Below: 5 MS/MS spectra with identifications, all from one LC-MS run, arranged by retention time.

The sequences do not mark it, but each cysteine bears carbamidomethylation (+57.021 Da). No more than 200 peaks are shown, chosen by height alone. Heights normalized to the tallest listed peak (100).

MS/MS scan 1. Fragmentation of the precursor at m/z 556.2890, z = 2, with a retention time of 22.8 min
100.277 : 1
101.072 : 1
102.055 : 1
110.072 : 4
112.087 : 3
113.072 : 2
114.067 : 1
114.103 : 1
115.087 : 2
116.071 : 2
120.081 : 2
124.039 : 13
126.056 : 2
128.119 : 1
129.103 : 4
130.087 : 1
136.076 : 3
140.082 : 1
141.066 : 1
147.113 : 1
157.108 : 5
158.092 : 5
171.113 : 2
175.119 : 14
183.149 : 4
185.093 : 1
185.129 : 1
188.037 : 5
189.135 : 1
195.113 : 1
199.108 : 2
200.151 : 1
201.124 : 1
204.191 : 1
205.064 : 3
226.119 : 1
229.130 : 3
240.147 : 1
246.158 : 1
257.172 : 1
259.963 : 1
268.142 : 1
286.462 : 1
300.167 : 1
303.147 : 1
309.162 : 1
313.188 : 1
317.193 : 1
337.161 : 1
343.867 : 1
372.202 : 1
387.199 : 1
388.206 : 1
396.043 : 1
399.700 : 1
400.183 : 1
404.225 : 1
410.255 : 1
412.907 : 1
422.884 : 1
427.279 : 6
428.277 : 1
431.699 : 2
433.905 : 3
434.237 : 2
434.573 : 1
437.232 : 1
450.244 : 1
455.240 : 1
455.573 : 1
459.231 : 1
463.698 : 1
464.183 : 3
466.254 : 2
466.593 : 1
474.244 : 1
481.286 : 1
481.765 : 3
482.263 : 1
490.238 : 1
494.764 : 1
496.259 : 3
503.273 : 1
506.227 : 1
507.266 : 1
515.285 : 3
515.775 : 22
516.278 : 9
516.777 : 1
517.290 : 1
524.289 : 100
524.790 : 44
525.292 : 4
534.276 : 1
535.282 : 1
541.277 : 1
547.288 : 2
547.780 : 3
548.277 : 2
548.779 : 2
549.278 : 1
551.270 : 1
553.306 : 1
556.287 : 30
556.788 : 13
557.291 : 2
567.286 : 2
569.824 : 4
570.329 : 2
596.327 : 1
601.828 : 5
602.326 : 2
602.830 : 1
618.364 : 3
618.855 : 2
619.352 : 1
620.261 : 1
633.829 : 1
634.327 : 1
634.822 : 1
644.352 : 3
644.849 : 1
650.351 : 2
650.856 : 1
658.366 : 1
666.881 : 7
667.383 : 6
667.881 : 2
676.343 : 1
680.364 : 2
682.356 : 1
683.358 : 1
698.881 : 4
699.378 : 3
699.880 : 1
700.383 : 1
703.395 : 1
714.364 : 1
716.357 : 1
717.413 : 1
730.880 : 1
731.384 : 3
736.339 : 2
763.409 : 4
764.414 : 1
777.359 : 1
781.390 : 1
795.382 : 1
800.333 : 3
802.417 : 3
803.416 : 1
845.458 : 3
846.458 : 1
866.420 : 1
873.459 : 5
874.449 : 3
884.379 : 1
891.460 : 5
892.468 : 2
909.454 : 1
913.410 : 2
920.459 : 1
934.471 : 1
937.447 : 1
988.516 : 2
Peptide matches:
  RQM[Oxidation]IYSAAR (prob. 90%)
Formula: C46H78N16O14S
Error: +2.7 ppm
Residues whose order the peaks leave open: R1-M3
Annotated peaks:
m/z 101.072: immonium Q
m/z 112.087: immonium R-NH3
m/z 136.076: immonium Y
m/z 157.108: y1-H2O
m/z 158.092: y1-NH3
m/z 175.119: y1
m/z 229.130: y2-NH3
m/z 246.158: y2
m/z 257.172: a2
m/z 268.142: b2-NH3
m/z 300.167: y3-NH3
m/z 317.193: y3
m/z 387.199: y4-NH3
m/z 404.225: y4
m/z 481.286: b4-CH4SO
m/z 524.289: parent-CH4SO++
m/z 524.790: parent-CH4SO++ 13C
m/z 525.292: parent-CH4SO++ 13C2
m/z 547.288: parent-H2O++
m/z 547.780: parent-NH3++
m/z 548.277: parent-NH3++ 13C
m/z 548.779: parent-NH3++ 13C2
m/z 549.278: parent-NH3++ 13C3
m/z 556.287: parent++
m/z 556.788: parent++ 13C
m/z 557.291: parent++ 13C2
m/z 567.286: y5
m/z 644.352: b5-CH4SO
m/z 680.364: y6
m/z 731.384: b6-CH4SO
m/z 763.409: y7-CH4SO
m/z 764.414: y7-CH4SO 13C
m/z 777.359: b6-H2O
m/z 795.382: b6
m/z 802.417: b7-CH4SO
m/z 803.416: b7-CH4SO 13C
m/z 866.420: b7
m/z 873.459: b8-CH4SO
m/z 909.454: a8
m/z 937.447: b8

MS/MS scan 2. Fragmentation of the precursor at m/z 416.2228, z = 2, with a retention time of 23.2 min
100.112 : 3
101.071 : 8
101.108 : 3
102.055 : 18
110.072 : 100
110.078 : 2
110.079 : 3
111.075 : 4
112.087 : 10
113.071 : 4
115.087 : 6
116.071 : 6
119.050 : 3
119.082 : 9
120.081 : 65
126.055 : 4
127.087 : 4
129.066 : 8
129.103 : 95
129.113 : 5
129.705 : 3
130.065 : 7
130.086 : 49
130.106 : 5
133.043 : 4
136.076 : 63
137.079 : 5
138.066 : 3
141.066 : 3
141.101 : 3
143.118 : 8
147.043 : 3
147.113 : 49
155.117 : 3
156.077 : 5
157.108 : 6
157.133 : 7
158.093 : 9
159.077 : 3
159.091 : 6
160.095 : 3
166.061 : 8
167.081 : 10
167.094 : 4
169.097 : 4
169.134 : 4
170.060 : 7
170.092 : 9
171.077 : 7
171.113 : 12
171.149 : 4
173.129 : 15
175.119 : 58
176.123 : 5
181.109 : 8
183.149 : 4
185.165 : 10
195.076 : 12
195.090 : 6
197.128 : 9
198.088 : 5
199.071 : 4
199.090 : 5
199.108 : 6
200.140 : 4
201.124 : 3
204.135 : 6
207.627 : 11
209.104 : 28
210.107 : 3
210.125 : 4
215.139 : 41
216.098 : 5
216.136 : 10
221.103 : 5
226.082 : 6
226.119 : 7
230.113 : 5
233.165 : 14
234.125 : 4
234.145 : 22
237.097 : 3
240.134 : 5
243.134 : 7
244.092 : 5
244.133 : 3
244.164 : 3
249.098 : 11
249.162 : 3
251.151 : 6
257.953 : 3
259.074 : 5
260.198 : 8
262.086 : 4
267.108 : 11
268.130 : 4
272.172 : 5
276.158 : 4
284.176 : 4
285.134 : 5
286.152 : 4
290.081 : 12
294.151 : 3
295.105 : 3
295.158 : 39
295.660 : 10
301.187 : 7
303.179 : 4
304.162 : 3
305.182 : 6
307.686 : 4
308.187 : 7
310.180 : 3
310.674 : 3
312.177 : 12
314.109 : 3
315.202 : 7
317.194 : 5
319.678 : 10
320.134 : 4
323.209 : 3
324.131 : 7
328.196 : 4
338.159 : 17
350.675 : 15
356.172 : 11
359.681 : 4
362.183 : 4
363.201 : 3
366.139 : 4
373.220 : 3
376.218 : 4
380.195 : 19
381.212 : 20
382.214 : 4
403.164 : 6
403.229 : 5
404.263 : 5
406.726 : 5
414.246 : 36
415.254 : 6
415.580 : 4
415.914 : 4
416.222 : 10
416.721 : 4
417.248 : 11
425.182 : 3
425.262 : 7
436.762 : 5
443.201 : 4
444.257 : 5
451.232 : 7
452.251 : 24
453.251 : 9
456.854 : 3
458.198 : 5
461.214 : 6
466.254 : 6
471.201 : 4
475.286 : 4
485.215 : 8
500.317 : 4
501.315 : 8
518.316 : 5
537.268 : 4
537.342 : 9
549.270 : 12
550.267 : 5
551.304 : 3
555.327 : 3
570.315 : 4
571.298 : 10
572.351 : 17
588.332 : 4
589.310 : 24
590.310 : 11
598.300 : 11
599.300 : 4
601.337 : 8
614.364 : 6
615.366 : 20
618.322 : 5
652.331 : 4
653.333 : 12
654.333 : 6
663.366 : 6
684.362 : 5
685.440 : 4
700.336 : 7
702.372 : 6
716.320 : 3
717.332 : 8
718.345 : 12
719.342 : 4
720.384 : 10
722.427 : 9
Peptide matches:
  LEHAFSK (prob. 99%)
Formula: C38H58N10O11
Error: +2.9 ppm
Residues whose order the peaks leave open: none
Annotated peaks:
m/z 101.108: immonium K
m/z 102.055: immonium E
m/z 110.072: immonium H
m/z 111.075: immonium H 13C
m/z 120.081: immonium F
m/z 129.103: y1-H2O
m/z 130.086: y1-NH3
m/z 147.113: y1
m/z 215.139: a2
m/z 216.136: y2-H2O
m/z 226.119: b4++
m/z 234.145: y2
m/z 243.134: b2
m/z 286.152: y5-H2O++
m/z 295.158: y5++
m/z 295.660: y5++ 13C
m/z 350.675: y6-H2O++
m/z 356.172: internal HAF
m/z 359.681: y6++
m/z 362.183: b3-H2O
m/z 363.201: y3-H2O
m/z 380.195: b3
m/z 381.212: y3
m/z 382.214: y3 13C
m/z 416.222: parent++
m/z 416.721: parent++ 13C
m/z 443.201: internal HAFS
m/z 451.232: b4
m/z 452.251: y4
m/z 453.251: y4 13C
m/z 485.215: internal EHAF
m/z 571.298: y5-H2O
m/z 589.310: y5
m/z 590.310: y5 13C
m/z 598.300: b5
m/z 599.300: b5 13C
m/z 700.336: y6-H2O
m/z 718.345: y6
m/z 719.342: y6 13C

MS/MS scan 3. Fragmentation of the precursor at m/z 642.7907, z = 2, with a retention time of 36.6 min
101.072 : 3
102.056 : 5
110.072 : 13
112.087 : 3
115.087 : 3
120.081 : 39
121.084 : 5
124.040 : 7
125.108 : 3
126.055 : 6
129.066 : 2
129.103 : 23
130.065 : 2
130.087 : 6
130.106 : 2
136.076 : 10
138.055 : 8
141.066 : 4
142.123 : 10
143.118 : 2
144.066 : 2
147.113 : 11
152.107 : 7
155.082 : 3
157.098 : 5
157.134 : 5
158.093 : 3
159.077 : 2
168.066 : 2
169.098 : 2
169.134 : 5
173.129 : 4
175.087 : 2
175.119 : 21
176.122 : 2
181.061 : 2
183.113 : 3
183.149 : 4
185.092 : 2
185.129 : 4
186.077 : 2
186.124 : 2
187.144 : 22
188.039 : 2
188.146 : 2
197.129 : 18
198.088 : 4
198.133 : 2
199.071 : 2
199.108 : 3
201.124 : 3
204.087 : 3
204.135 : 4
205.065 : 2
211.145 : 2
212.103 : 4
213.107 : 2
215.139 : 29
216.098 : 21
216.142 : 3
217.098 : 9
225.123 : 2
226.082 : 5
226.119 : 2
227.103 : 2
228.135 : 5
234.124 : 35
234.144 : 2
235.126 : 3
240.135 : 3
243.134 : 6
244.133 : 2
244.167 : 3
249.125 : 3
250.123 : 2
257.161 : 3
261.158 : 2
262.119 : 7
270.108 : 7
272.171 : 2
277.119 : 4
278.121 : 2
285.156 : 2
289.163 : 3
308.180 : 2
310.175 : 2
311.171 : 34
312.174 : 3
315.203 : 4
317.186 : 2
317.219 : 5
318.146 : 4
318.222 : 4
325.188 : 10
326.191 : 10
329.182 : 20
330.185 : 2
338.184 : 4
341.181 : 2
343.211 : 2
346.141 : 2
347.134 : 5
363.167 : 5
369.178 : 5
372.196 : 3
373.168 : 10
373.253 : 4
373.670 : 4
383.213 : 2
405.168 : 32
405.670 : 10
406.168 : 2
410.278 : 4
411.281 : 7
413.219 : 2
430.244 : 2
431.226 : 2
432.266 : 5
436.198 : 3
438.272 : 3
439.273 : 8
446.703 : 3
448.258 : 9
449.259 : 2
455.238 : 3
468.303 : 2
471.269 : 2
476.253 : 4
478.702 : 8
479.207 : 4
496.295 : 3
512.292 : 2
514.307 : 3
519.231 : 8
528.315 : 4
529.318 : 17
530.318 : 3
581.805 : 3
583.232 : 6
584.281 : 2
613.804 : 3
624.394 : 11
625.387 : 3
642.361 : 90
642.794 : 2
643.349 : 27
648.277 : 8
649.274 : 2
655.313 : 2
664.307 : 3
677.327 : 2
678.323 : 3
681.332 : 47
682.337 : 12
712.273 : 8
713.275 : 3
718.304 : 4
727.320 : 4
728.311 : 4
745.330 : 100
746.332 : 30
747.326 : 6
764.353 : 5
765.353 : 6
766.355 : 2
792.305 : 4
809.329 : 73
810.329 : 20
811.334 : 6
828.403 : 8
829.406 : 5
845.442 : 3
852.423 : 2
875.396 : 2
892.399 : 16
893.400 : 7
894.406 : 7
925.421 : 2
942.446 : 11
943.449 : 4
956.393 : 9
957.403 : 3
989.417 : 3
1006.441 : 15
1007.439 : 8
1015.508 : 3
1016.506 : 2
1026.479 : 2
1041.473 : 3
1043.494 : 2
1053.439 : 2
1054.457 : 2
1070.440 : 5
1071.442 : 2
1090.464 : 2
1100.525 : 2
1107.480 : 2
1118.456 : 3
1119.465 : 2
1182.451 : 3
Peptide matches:
  LTNFPEM[Oxidation]M[Oxidation]NR (prob. 99%)
Formula: C53H85N15O18S2
Error: +2.3 ppm
Residues whose order the peaks leave open: L1-T2
Annotated peaks:
m/z 102.056: immonium E
m/z 112.087: immonium R-NH3
m/z 120.081: immonium F
m/z 121.084: immonium F 13C
m/z 158.093: y1-NH3
m/z 175.119: y1
m/z 176.122: y1 13C
m/z 187.144: a2
m/z 188.146: a2 13C
m/z 197.129: b2-H2O
m/z 198.133: b2-H2O 13C
m/z 215.139: b2
m/z 216.142: b2 13C
m/z 289.163: y2
m/z 311.171: b3-H2O
m/z 312.174: b3-H2O 13C
m/z 329.182: b3
m/z 330.185: b3 13C
m/z 363.167: internal TNF
m/z 373.168: y6-CH4SO++
m/z 373.670: y6-CH4SO++ 13C
m/z 405.168: y6++
m/z 405.670: y6++ 13C
m/z 406.168: y6++ 13C2
m/z 436.198: y3
m/z 446.703: y7-CH4SO++
m/z 448.258: a4
m/z 449.259: a4 13C
m/z 476.253: b4
m/z 478.702: y7++
m/z 479.207: y7++ 13C
m/z 519.231: y4-CH4SO
m/z 583.232: y4
m/z 642.794: parent++
m/z 648.277: y5-CH4SO
m/z 649.274: y5-CH4SO 13C
m/z 712.273: y5
m/z 713.275: y5 13C
m/z 745.330: y6-CH4SO
m/z 746.332: y6-CH4SO 13C
m/z 792.305: y6-NH3
m/z 809.329: y6
m/z 810.329: y6 13C
m/z 811.334: y6 13C2
m/z 892.399: y7-CH4SO
m/z 893.400: y7-CH4SO 13C
m/z 894.406: y7-CH4SO 13C2
m/z 956.393: y7
m/z 957.403: y7 13C
m/z 1006.441: y8-CH4SO
m/z 1007.439: y8-CH4SO 13C
m/z 1070.440: y8
m/z 1071.442: y8 13C

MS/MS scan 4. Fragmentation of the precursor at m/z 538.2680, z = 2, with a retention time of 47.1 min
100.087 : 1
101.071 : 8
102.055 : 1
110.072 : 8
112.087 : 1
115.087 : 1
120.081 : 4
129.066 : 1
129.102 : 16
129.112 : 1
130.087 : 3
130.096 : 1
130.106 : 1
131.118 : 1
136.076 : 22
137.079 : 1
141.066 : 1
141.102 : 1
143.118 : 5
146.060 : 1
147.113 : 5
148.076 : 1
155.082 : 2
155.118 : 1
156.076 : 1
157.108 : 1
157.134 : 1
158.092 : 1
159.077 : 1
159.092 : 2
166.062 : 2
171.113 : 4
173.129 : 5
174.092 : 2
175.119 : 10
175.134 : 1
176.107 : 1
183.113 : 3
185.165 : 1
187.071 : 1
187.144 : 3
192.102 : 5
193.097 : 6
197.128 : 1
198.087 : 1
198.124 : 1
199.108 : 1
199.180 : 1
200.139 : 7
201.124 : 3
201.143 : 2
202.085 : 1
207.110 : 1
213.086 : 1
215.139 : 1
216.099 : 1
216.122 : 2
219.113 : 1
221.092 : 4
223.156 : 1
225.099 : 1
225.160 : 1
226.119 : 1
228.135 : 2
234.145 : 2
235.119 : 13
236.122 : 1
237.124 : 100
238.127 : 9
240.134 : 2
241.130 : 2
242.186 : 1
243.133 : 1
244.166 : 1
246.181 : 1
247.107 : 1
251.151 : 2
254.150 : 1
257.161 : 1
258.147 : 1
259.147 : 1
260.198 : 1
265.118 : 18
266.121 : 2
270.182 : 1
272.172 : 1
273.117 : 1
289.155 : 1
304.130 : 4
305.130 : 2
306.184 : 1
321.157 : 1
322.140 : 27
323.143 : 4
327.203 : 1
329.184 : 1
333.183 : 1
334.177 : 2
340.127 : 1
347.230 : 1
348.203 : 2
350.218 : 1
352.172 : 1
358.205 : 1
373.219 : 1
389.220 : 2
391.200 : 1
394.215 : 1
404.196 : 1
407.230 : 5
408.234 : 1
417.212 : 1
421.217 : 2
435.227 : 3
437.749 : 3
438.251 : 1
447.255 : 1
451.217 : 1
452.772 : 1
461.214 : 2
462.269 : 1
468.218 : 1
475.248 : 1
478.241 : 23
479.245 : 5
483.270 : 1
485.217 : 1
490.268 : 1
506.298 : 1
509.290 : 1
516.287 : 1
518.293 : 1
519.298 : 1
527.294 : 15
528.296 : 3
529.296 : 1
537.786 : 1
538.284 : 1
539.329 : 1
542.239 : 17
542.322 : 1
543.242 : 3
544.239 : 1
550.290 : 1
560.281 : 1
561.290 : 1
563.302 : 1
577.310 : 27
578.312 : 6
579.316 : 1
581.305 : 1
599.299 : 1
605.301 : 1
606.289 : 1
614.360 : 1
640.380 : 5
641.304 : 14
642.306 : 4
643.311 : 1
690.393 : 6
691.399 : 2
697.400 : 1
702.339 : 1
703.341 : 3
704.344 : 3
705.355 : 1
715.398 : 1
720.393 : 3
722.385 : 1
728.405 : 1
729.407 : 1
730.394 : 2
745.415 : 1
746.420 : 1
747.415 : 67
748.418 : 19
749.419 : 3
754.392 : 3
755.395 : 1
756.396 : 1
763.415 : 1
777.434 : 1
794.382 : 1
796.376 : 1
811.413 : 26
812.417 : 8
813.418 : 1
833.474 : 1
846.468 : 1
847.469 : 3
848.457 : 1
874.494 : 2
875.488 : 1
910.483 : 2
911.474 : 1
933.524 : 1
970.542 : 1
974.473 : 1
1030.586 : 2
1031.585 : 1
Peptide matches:
  TYGLVGYM[Oxidation]R (prob. 99%)
Formula: C48H74N12O14S
Error: +4.3 ppm
Residues whose order the peaks leave open: Y7-M8
Annotated peaks:
m/z 112.087: immonium R-NH3
m/z 129.112: immonium R
m/z 136.076: immonium Y
m/z 137.079: immonium Y 13C
m/z 143.118: internal GL-CO
m/z 157.108: y1-H2O
m/z 158.092: y1-NH3
m/z 171.113: internal GL
m/z 175.119: y1
m/z 193.097: internal YG-CO
m/z 221.092: internal YG
m/z 237.124: a2
m/z 238.127: a2 13C
m/z 247.107: b2-H2O
m/z 265.118: b2
m/z 266.121: b2 13C
m/z 270.182: internal GLV
m/z 304.130: b3-H2O
m/z 321.157: y5++
m/z 322.140: b3
m/z 323.143: b3 13C
m/z 327.203: internal GLVG
m/z 334.177: internal YGL
m/z 407.230: a4
m/z 408.234: a4 13C
m/z 417.212: b4-H2O
m/z 421.217: y3-CH4SO
m/z 435.227: b4
m/z 478.241: y4-CH4SO
m/z 479.245: y4-CH4SO 13C
m/z 485.217: y3
m/z 516.287: b5-H2O
m/z 542.239: y4
m/z 543.242: y4 13C
m/z 577.310: y5-CH4SO
m/z 578.312: y5-CH4SO 13C
m/z 579.316: y5-CH4SO 13C2
m/z 641.304: y5
m/z 642.306: y5 13C
m/z 643.311: y5 13C2
m/z 690.393: y6-CH4SO
m/z 691.399: y6-CH4SO 13C
m/z 747.415: y7-CH4SO
m/z 748.418: y7-CH4SO 13C
m/z 749.419: y7-CH4SO 13C2
m/z 754.392: y6
m/z 755.395: y6 13C
m/z 756.396: y6 13C2
m/z 794.382: y7-NH3
m/z 811.413: y7
m/z 812.417: y7 13C
m/z 813.418: y7 13C2
m/z 910.483: y8-CH4SO
m/z 974.473: y8

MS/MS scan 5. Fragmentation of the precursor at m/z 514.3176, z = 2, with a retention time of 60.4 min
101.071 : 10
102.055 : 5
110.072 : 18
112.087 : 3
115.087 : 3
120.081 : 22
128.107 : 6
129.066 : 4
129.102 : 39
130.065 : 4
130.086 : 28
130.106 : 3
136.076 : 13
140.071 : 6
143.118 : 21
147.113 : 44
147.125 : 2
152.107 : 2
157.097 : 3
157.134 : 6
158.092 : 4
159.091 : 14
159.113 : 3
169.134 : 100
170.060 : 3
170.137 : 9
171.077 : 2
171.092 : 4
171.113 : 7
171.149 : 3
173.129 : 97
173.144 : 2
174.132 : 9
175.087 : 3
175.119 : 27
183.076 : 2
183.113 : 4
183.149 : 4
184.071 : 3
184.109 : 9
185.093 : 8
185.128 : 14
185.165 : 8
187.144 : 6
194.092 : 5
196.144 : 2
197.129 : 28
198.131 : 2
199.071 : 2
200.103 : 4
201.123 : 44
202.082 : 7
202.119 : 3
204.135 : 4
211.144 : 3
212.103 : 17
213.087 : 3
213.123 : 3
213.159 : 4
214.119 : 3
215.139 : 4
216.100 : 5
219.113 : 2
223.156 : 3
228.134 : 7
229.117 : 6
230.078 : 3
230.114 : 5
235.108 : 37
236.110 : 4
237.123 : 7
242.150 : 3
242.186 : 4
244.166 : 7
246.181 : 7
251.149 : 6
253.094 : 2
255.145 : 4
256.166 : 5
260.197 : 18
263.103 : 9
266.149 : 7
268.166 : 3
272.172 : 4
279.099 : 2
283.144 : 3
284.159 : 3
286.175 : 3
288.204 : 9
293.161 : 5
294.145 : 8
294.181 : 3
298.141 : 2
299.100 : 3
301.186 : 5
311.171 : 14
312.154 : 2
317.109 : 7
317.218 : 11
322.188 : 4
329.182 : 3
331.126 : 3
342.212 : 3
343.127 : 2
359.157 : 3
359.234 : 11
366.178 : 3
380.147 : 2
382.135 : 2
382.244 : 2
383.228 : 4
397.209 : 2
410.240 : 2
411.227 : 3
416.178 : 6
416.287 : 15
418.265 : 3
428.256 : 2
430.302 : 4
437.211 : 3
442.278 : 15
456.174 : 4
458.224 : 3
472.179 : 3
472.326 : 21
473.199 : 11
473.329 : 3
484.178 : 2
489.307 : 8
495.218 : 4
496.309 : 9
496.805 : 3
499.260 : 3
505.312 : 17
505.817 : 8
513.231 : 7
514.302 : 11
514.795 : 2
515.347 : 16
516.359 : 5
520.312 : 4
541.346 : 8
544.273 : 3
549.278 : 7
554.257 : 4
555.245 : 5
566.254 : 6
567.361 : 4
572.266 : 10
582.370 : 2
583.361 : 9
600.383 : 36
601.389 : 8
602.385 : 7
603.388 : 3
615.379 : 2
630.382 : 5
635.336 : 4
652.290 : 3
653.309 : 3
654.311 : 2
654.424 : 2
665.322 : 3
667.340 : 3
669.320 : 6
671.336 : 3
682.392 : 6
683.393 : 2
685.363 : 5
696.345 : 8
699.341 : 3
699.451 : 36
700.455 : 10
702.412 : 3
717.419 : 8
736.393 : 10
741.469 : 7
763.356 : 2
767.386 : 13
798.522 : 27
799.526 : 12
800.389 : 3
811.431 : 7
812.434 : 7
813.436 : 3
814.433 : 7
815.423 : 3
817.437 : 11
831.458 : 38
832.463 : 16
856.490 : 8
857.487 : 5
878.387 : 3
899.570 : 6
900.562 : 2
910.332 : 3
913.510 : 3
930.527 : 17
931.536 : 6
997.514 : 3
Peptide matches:
  QTVVQLALR (prob. 99%)
Formula: C45H82N14O13
Error: +2.0 ppm
Residues whose order the peaks leave open: L6-A7
Annotated peaks:
m/z 101.071: a1
m/z 112.087: immonium R-NH3
m/z 158.092: y1-NH3
m/z 175.119: y1
m/z 202.119: a2
m/z 212.103: b2-H2O
m/z 213.087: b2-NH3
m/z 230.114: b2
m/z 288.204: y2
m/z 301.186: a3
m/z 311.171: b3-H2O
m/z 312.154: b3-NH3
m/z 329.182: b3
m/z 342.212: y3-NH3
m/z 410.240: b4-H2O
m/z 411.227: b4-NH3
m/z 428.256: b4
m/z 472.326: y4
m/z 473.329: y4 13C
m/z 505.312: parent-H2O++
m/z 505.817: parent-H2O++ 13C
m/z 583.361: y5-NH3
m/z 600.383: y5
m/z 601.389: y5 13C
m/z 699.451: y6
m/z 700.455: y6 13C
m/z 798.522: y7
m/z 799.526: y7 13C
m/z 899.570: y8

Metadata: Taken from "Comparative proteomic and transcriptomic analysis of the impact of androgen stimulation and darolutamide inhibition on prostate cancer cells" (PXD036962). Sample source (organism): Homo sapiens. Recorded for this sample: strain: VCaP; material: prostate cancer cell line. Protein digestion was performed with trypsin. Instrument: Q Exactive Plus; fragmentation: HCD.